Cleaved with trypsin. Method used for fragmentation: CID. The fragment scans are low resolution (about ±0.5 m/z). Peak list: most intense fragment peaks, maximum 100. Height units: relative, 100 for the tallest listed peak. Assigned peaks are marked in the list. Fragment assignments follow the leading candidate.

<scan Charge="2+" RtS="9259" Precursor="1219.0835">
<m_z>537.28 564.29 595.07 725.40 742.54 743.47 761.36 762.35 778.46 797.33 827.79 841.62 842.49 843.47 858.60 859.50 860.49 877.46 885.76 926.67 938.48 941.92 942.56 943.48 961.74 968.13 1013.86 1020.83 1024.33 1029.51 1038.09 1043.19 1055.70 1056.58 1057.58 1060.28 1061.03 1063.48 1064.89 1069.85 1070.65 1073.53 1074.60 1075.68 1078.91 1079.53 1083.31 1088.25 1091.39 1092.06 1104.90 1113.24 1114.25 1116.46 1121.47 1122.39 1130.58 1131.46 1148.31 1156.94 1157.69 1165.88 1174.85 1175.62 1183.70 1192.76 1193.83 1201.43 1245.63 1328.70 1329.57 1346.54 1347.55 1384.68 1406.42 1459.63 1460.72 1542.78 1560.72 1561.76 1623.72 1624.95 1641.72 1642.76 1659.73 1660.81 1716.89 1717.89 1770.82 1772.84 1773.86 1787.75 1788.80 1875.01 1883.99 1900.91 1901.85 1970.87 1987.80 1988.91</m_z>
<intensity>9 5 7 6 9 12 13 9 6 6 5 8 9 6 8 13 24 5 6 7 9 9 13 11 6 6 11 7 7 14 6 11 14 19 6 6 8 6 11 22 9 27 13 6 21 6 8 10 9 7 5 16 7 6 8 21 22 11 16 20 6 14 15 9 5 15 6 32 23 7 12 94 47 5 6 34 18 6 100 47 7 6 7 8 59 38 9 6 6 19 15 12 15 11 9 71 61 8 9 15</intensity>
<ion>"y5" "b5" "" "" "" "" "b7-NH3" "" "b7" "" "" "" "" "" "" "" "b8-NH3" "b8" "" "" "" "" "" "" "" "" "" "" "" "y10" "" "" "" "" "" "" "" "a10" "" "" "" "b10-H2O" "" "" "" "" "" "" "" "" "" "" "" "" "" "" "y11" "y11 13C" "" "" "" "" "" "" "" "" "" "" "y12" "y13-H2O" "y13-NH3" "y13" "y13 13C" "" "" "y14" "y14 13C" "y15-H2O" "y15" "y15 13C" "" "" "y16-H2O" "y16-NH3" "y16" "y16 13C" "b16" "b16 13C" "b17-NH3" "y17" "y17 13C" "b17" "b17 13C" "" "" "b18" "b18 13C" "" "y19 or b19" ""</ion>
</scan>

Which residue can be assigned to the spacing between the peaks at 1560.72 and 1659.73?
A residue mass of 99.07, that of valine (V), matches the observed gap of 99.01.

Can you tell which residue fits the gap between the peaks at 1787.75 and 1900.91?
Here the gap is 113.16, a match for leucine or isoleucine (L/I) with its residue mass of 113.08.

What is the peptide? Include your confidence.
STFNNTIVTITDTHGNAISWSSA, high, 99%

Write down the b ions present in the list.
b5, b7, b8, b16, b17 and b18.

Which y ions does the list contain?
y5, y10, y11, y12, y13, y14, y15, y16 and y17.

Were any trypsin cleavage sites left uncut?
No site was missed.